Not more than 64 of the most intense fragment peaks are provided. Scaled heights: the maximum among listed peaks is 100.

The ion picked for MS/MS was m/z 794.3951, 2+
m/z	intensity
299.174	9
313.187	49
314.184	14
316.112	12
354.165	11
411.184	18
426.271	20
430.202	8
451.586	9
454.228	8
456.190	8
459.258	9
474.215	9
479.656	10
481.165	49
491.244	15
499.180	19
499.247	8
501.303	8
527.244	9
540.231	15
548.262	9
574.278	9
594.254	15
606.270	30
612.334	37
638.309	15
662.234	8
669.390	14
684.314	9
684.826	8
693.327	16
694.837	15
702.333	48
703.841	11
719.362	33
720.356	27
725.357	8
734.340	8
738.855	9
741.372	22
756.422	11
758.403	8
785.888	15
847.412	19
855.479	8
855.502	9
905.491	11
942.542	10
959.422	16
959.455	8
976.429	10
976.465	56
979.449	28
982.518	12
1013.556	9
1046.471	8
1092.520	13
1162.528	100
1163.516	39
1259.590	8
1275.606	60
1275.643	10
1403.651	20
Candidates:
1) IAQLE(cam)EQLDNETK: highly likely
Modifications: carbamidomethylation on E5; Mass error: -2.0 ppm; Intensity explained: 53%; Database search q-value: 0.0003; Organism: Homo sapiens; Measured neutral mass: 1586.776 Da; Order not shown by the fragments: I1-A2, N10-K13
Fragment annotation:
491.244: y4
606.270: y5
719.362: y6
847.412: y7
976.465: y8
1162.528: y9
1275.606: y10
638.309: y10 2+
1403.651: y11
702.333: y11 2+
313.187: b3
426.271: b4
612.334: b5
741.372: b6
982.518: b8
474.215: y4-NH3
959.422: y8-NH3
693.327: y11-H2O 2+
785.888: precursor-NH3 2+
316.112: internal E(cam)E
499.247: internal AQLE(cam)

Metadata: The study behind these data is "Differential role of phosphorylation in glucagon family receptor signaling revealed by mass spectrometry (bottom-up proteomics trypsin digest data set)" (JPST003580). Sample organism: Homo sapiens. The study asks which C-terminal tail residues of glucagon-family class B1 GPCRs (GCGR, GIPR, GLP-1R) become phosphorylated after agonist stimulation. In this bottom-up dataset, HEK293-derived cells transiently expressing FLAG-tagged GCGR or GIPR were stimulated for 10 min with 1 µM native peptide agonist or DMSO vehicle. In a further GCGR experiment, cells were treated with a biotinylated agonist or antagonist and the receptor was enriched on streptavidin. Receptors were immunoprecipitated or enriched and digested with trypsin for phosphopeptide quantification. Sample details: strain: FreeStyle 293-F; material: cells; treatment: vehicle (DMSO); time: 10 min. The sample was digested using trypsin.